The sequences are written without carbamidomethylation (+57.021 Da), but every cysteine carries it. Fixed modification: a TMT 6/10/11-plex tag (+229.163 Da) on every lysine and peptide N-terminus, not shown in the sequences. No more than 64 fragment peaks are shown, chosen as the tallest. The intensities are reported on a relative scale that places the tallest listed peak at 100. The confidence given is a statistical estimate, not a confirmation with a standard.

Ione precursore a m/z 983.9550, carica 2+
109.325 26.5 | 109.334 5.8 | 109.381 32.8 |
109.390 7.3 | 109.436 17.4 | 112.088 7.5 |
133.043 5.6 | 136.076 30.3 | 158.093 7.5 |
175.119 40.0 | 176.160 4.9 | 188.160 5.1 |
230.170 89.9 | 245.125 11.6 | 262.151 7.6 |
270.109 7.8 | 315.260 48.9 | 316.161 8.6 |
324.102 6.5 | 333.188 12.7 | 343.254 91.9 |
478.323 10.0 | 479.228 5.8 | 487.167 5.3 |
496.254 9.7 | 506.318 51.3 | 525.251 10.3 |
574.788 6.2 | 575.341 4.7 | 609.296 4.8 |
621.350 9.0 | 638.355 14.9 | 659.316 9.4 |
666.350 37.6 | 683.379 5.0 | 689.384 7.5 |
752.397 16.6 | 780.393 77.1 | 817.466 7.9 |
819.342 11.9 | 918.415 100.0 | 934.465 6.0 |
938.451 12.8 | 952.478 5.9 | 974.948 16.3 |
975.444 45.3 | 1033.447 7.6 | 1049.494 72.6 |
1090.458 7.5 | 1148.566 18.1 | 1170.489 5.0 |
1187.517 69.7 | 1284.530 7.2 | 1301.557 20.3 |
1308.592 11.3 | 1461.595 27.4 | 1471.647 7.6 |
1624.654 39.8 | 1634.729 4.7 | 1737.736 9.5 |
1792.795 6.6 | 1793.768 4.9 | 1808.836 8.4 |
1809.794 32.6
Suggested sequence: LYCNPGDVCYYASR
Probability correct: 99%
Modified residues: only the fixed ones
Error: +2.0 ppm
Bonds covered: 13 of 13
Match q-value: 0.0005
Species: Rattus norvegicus
Assignments: 112.088 (immonium R-NH3), 133.043 (immonium C(cam)), 136.076 (immonium Y), 158.093 (y1-NH3), 175.119 (y1), 230.170 (whole tag), 245.125 (y2-NH3), 262.151 (y2), 270.109 (int. PGD), 315.260 (a1), 316.161 (y3-NH3), 324.102 (int. YC), 333.188 (y3), 343.254 (b1), 478.323 (a2), 479.228 (y4-NH3), 487.167 (int. CYY), 496.254 (y4), 506.318 (b2), 638.355 (a3), 659.316 (y5), 666.350 (b3), 752.397 (a4), 780.393 (b4), 819.342 (y6), 918.415 (y7), 934.465 (b6), 974.948 (precursor-H2O 2+), 975.444 (precursor-NH3 2+), 1033.447 (y8), 1049.494 (b7), 1090.458 (y9), 1148.566 (b8), 1170.489 (y10-NH3), 1187.517 (y10), 1284.530 (y11-NH3), 1301.557 (y11), 1308.592 (b9), 1461.595 (y12), 1471.647 (b10), 1624.654 (y13), 1634.729 (b11), 1792.795 (b13)

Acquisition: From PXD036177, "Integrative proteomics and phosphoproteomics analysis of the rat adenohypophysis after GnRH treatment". Biological source: Rattus norvegicus. Recorded for this sample: material: adenohypophysis; multiplexed conditions: negative control and GnRH (gonadorelin) treated. Peptides were produced with trypsin as the protease. How were the spectra acquired? On Q Exactive HF, using HCD.